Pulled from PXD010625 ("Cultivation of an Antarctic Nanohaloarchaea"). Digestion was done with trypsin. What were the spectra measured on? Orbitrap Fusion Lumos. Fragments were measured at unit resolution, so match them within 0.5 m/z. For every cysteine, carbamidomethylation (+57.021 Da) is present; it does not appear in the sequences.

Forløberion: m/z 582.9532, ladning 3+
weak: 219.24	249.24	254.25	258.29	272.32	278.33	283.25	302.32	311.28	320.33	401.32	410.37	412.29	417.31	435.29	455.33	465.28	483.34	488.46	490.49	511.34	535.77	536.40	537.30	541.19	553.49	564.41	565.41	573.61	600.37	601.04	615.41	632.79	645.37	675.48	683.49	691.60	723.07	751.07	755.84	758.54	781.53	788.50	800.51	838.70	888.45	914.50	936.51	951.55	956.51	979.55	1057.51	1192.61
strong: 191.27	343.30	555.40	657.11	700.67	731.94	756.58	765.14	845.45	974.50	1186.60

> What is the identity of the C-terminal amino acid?
Arginine (R).

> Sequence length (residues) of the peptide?
15 residues in total.

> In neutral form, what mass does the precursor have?
Result 1745.838 Da; calc: (m/z − 1.00728) × 3.

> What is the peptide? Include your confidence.
AFESLERPFDPDAPR
Est. probability: 99%
Other candidates: none

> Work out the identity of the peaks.
272.32,y2
343.30,y3
555.40,y5
914.50,y8
600.37,y10(2+)
657.11,y11(2+)
700.67,y12(2+)
765.14,y13(2+)
838.70,y14(2+)
219.24,b2
435.29,b4
1192.61,b10
645.37,b11(2+)
254.25,y2-18
191.27,a2
320.33,a3

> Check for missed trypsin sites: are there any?
No site was missed.

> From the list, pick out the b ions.
b2, b4, b10 and b11.

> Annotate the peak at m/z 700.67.
The ion y12(2+) gives the peak at m/z 700.67; it corresponds to the last 12 residues (SLERPFDPDAPR), charge 2+.

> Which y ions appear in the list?
y2, y3, y5, y8, y10, y11, y12, y13 and y14.